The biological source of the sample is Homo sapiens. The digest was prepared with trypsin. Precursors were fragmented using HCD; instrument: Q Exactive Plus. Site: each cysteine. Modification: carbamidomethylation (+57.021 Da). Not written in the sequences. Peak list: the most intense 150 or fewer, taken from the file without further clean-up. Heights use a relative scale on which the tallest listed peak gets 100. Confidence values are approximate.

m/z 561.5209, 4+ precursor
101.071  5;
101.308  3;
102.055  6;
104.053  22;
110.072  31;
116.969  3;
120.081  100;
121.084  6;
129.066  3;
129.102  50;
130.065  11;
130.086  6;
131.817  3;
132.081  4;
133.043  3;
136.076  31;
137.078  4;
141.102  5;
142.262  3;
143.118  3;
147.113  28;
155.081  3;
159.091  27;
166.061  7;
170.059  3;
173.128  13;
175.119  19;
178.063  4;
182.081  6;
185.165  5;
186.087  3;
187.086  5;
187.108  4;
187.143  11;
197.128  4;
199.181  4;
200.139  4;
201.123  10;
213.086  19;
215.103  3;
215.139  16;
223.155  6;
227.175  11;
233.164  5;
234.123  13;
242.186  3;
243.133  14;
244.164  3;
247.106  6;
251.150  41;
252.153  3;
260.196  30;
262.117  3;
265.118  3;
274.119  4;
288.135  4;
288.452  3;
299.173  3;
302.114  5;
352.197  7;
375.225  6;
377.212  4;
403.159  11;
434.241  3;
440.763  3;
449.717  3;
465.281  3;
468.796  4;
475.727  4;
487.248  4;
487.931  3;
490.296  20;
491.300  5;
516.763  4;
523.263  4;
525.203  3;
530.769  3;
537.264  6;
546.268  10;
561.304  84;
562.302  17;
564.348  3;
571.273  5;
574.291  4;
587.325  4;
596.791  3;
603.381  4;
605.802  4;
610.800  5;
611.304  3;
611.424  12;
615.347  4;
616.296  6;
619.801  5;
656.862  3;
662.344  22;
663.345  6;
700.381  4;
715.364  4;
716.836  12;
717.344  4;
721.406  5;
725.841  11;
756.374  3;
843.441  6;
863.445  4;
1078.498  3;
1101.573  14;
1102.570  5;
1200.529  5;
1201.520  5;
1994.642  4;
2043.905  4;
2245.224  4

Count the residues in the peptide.
18 residues in total.

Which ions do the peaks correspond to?
immonium E at 102.06, immonium M at 104.05, immonium H at 110.07, immonium F at 120.08, immonium F M+1 at 121.08, y1-H2O at 129.10, y1-NH3 at 130.09, immonium C(cam) at 133.04, y1 at 147.11, immonium W at 159.09, int. VT-CO at 173.13, int. TL-CO at 187.14, int. TL-H2O at 197.13, int. VT at 201.12, int. PD at 213.09, int. TL at 215.14, a2 at 223.16, y2-H2O at 242.19, b2 at 251.15, b2 M+1 at 252.15, y2 at 260.20, int. WD-CO at 274.12, int. TW at 288.14, int. WD at 302.11, b3 at 352.20, y3 at 375.23, int. TWD at 403.16, b4 at 465.28, b9-H2O 2+ at 537.26, b9 2+ at 546.27, b5 at 564.35, b10-H2O 2+ at 610.80, b10-H2O 2+ M+1 at 611.30, b10 2+ at 619.80, y5 at 662.34, y5 M+1 at 663.35, b12-H2O 2+ at 716.84, b12 2+ at 725.84

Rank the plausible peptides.
LHTLVTEHCFPDMTWDIK 0.99

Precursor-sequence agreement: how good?
A theoretical m/z of 561.5211 puts the error at -0.3 ppm.

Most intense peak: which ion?
The peak at m/z 120.081 is the ion immonium F, which here means the immonium ion of phenylalanine.

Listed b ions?
b2, b3, b4, b5, b9, b10 and b12.